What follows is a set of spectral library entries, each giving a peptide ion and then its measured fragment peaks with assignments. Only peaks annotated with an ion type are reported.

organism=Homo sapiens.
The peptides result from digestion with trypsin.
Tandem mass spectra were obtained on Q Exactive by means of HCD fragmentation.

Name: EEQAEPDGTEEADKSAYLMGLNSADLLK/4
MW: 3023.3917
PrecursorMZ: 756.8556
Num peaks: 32
101.071 15 imm Q
104.053 38 imm M
129.102 12 y_1-H2O
136.076 48 imm Y
147.113 15 y_1
201.087 10 internal AE
213.087 13 internal PD
231.098 9 a_2
241.082 22 b_2-H2O
258.108 9 internal EQ
259.092 12 b_2
260.197 12 y_2
311.135 10 internal EQA-H2O
329.145 15 internal EQA
369.140 76 b_3-H2O
373.281 13 y_3
387.150 17 b_3
388.147 10 internal NSAD
440.177 40 b_4-H2O
458.187 17 b_4
488.307 15 y_4
559.344 16 y_5
569.220 15 b_5-H2O
587.230 24 b_5
629.240 12 internal PDGTEE
646.376 37 y_6
743.393 16 y_7-NH3
760.418 90 y_7
873.503 21 y_8
913.499 15 y_9-NH3
930.524 100 y_9
1061.564 41 y_10
Chance of being right: 0.99

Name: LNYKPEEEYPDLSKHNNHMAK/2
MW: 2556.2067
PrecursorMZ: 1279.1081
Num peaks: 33
129.102 65 y_1-H2O
136.075 12 imm Y
228.134 100 b_2
292.165 86 internal YK
391.197 46 b_3
485.187 11 internal PEEE
486.249 14 y_4
502.263 12 b_4-NH3
600.291 10 y_5
648.250 12 internal PEEEY
714.333 17 y_6
851.392 31 y_7
979.485 11 y_8
1003.470 16 b_8
1011.457 16 y_17-NH3²⁺
1019.965 44 y_17²⁺
1066.518 19 y_9
1084.013 22 y_18²⁺
1149.517 20 b_9-NH3
1165.544 16 y_19²⁺
1166.536 36 b_9
1170.535 14 b_19²⁺
1171.038 23 b_19²⁺ M+1
1179.602 36 y_10
1206.054 18 b_20²⁺
1270.104 31 p-H2O²⁺
1270.600 77 p-NH3²⁺
1378.614 20 b_11
1391.683 64 y_12
1554.744 21 y_13
1683.789 11 y_14
2021.907 17 y_17-NH3
2038.928 73 y_17
Chance of being right: 0.99

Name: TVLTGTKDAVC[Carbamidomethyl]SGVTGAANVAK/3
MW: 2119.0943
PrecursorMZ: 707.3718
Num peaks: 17
129.102 18 y_1-H2O
133.043 15 imm C(cam)
173.128 100 a_2
200.139 12 y_2-H2O
201.123 69 b_2
218.150 12 y_2
314.207 12 b_3
502.297 14 y_5
573.337 11 y_6
630.355 46 y_7
731.402 83 y_8
830.469 11 y_9
887.487 34 b_9
960.496 20 y_20²⁺
974.525 23 y_11
986.550 16 b_10
1134.555 19 y_12
Chance of being right: 0.99